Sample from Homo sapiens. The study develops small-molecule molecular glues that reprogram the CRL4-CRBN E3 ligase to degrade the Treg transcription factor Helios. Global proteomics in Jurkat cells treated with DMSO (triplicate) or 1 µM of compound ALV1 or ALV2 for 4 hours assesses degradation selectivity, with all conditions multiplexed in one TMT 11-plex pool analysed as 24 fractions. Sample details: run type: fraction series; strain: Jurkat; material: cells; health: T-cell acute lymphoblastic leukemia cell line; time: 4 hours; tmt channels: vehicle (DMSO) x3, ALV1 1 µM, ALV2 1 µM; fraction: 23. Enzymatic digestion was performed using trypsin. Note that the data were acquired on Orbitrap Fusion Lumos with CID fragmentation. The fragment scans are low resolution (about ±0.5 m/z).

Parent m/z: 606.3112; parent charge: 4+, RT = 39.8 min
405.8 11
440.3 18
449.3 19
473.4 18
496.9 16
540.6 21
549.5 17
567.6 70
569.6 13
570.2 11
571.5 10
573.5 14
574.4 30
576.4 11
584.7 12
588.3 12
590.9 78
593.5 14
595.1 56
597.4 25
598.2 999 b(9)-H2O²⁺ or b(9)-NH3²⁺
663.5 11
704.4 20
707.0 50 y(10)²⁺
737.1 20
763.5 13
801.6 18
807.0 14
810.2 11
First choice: (tmt)-EHGQESLSDELQETHPK(tmt) (fairly high)
Mods: a TMT 6/10/11-plex tag on the N-terminus and a TMT 6/10/11-plex tag on K17
Precursor mass error: -0.9 ppm
Explained intensity: 64%
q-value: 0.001
Protein: Zinc finger protein 691 (ZNF691, Q5VV52)
Organism: Homo sapiens
Stretches of unproven order: E1-L7, S8-K17